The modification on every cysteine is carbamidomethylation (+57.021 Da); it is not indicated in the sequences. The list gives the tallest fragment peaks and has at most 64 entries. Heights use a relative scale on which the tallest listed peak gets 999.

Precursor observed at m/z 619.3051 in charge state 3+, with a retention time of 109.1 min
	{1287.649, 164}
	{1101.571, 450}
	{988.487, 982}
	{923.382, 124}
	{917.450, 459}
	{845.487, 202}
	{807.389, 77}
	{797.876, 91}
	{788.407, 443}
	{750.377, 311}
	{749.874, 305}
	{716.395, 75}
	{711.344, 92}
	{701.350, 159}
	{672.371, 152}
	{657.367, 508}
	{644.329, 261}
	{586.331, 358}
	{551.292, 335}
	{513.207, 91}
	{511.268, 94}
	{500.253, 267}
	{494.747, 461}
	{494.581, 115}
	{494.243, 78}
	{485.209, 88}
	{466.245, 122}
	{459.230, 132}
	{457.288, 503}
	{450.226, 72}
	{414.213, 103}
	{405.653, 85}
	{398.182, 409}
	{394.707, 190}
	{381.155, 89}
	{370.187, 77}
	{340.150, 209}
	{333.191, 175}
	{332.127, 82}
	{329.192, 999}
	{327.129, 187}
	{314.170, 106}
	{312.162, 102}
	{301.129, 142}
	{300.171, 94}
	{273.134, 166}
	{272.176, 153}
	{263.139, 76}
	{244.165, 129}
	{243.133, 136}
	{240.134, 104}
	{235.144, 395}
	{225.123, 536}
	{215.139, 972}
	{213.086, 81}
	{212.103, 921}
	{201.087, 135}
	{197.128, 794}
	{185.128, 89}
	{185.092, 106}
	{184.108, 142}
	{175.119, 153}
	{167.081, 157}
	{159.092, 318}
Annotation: 175.119 y1 +R, 329.192 y3 +PG, 457.288 y4 +K, 586.331 y5 +E, 657.367 y6 +A, 788.407 y7 +M, 394.707 y7++, 917.450 y8 +E, 459.230 y8++, 988.487 y9 +A, 494.747 y9++, 1101.571 y10 +L, 551.292 y10++, 1287.649 y11 +W, 644.329 y11++, 701.350 y12++ +N, 749.874 y13++ +P, 500.253 y13+++, 807.389 y14++ +D, 243.133 b2 +EL, 450.226 y8-H2O++, 225.123 b2-H2O, 340.150 b3-H2O, 215.139 a2, 184.108 internal-PN-CO, 185.092 internal-DP-CO, 185.128 internal-LA, 201.087 internal-AE, 212.103 internal-PN, 213.086 internal-DP, 272.176 internal-WL-CO, 273.134 internal-NW-CO, 300.171 internal-WL, 301.129 internal-NW, 314.170 internal-LAE, 327.129 internal-DPN, 332.127 internal-AEM, 398.182 internal-PNW, 414.213 internal-NWL, 511.268 internal-PNWL, 513.207 internal-DPNW, 711.344 internal-PNWLAE, 159.092 imm(W), 750.377 y13++ isotope
Putative IDs:
#1 ELDPNWLAEMAEKPGR: 99%
Formula: C81H126N22O26S
Calculated mass: 1854.8934 Da
Mass error: +0.0 ppm
Share of listed intensity explained: 80%
Backbone bonds with an ion: 13 of 15
Protein: RNA polymerase sigma factor RpoD (rpoD, Q5LSL7)
Residues: 356-371
Organism: Ruegeria pomeroyi
Precursor neutral mass: 1854.893 Da

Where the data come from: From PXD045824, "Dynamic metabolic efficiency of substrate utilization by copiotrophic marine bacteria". Organisms in this study: Alteromonas macleodii and Ruegeria pomeroyi DSS-3. Sample details: strain: DSS-3; material: cells; medium: acetate. For digestion, trypsin was used. MS instrument: Orbitrap Fusion.